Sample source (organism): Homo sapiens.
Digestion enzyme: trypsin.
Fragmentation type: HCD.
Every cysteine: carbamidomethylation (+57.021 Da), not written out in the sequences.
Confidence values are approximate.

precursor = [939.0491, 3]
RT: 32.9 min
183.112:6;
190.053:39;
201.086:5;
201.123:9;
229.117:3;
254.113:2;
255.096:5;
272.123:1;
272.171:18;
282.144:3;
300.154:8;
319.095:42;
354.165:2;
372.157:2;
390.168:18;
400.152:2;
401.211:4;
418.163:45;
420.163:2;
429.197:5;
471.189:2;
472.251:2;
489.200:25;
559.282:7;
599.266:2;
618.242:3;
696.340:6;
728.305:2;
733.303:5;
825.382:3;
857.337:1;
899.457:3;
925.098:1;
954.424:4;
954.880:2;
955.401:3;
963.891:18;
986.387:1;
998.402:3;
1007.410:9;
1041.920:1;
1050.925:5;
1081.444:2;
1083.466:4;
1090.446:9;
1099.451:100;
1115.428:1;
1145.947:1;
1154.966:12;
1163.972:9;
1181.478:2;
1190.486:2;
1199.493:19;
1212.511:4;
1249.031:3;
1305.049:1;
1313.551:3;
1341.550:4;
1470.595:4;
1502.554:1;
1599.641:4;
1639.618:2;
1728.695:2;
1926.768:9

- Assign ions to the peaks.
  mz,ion
272.171,y2
401.211,y3
472.251,y4
559.282,y5
696.340,y6
825.382,y7
954.424,y8
1083.466,y9
1212.511,y10
1341.550,y11
1470.595,y12
1599.641,y13
1926.768,y16
963.891,y16^2
1007.410,y17^2
1050.925,y18^2
1099.451,y19^2
1163.972,y20^2
1199.493,y21^2
1249.031,y22^2
1313.551,y23^2
190.053,b1
319.095,b2
418.163,b3
489.200,b4
618.242,b5
954.880,y16-H2O^2
998.402,y17-H2O^2
1041.920,y18-H2O^2
1090.446,y19-H2O^2
1154.966,y20-H2O^2
1190.486,y21-H2O^2
255.096,b2-CH4SO
354.165,b3-CH4SO
400.152,b3-H2O
471.189,b4-H2O
390.168,a3
201.086,internal-AE
201.123,internal-EV-CO
229.117,internal-EV
254.113,internal-PSS-H2O
272.123,internal-PSS
282.144,internal-EVA-H2O
300.154,internal-EVA
429.197,internal-EVAE
599.266,internal-PSSPTE

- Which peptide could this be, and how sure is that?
  [+42.0106]-M[+15.9949]EVAEPSSPTEEEEEEEEHSAEPR
Assignment confidence: 0.99

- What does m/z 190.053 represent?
  m/z: 190.053 | Ion: b1 | Description: the first residue (M), charge 1+